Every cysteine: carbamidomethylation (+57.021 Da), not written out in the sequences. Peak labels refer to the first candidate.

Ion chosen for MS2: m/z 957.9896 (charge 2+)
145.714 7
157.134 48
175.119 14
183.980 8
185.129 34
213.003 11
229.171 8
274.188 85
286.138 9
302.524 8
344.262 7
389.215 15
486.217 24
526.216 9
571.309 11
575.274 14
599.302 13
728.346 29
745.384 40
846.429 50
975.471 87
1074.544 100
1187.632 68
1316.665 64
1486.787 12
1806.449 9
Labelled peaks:
m/z 175.119: y1 +R
m/z 274.188: y2 +V
m/z 389.215: y3 +D
m/z 575.274: y5 +AD
m/z 745.384: y7 +GL
m/z 846.429: y8 +T
m/z 975.471: y9 +E
m/z 1074.544: y10 +V
m/z 1187.632: y11 +L
m/z 1316.665: y12 +E
m/z 1486.787: y14 +GL
m/z 185.129: b2 +AI
m/z 486.217: b5 +EDG
m/z 599.302: b6 +L
m/z 728.346: b7 +E
m/z 157.134: a2
m/z 571.309: a6
m/z 286.138: int(DGL)
Likeliest peptide: AIEDGLELVETGLADDVR (0.99)
PTMs: none
Chemical formula: C81H135N21O32
Theoretical neutral mass: 1913.9582 Da
Error: +3.4 ppm
Cleavages seen: 13 of 17
Residues the ladder does not order: A1-I2, E3-D4, G12-L13, A14-D15

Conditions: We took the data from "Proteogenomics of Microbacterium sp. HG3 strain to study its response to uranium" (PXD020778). The sample material stems from Microbacterium sp. Recorded for this sample: strain: HG3. The proteins were cleaved with trypsin. These spectra were measured on Q Exactive HF.